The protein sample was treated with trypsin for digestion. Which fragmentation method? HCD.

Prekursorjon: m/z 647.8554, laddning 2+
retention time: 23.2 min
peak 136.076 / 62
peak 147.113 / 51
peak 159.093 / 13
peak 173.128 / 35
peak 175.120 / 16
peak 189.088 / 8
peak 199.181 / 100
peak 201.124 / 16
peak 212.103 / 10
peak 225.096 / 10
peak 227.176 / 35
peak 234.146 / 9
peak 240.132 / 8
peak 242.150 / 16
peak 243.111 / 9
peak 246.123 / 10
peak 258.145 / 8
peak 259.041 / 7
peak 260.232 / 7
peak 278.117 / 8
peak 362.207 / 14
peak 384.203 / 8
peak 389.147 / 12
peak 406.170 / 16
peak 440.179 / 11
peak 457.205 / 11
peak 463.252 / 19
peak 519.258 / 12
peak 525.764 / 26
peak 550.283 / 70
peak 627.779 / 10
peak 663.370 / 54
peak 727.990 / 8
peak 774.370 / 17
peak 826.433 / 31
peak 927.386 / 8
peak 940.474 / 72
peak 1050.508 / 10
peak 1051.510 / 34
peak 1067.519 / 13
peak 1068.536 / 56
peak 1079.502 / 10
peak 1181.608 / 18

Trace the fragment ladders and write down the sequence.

Precursor at m/z 647.8554 and 2+, hence neutral mass 1293.696 Da.

y fragments, read from the C-terminus, starting with one water and one proton (19.018):
y1 147.113: +128.095 = K
y3 362.207: +215.094 = a gap consistent with N + T, or Q + S
y4 463.252: +101.045 = T
y5 550.283: +87.031 = S
y6 663.370: +113.087 = L/I
y7 826.433: +163.063 = Y
y8 940.474: +114.041 = N
y9 1068.536: +128.062 = Q
y10 1181.608: +113.072 = L/I
MH+ - last y ion: 113.10 = L/I

Combined: LLQNYLST[gap 215.094]K. These steps give only the mass of each gap. Mass does not tell L from I, so L stands for either.

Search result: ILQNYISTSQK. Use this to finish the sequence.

215.094 Da is SQ, whose residues add up to 215.091.
The whole peptide comes to 1293.693 Da, against 1293.696 measured.

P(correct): 99%
Marked peaks:
m/z 136.076: imm Y
m/z 147.113: y1
m/z 173.128: int IS-CO
m/z 189.088: int ST
m/z 199.181: a2
m/z 201.124: int IS
m/z 227.176: b2
m/z 242.150: int LQ
m/z 243.111: int QN
m/z 258.145: y2-NH3
m/z 362.207: y3
m/z 406.170: int QNY
m/z 463.252: y4
m/z 519.258: int LQNY
m/z 525.764: y9-H2O 2+
m/z 550.283: y5
m/z 663.370: y6
m/z 826.433: y7
m/z 940.474: y8
m/z 1051.510: y9-NH3
m/z 1068.536: y9
m/z 1181.608: y10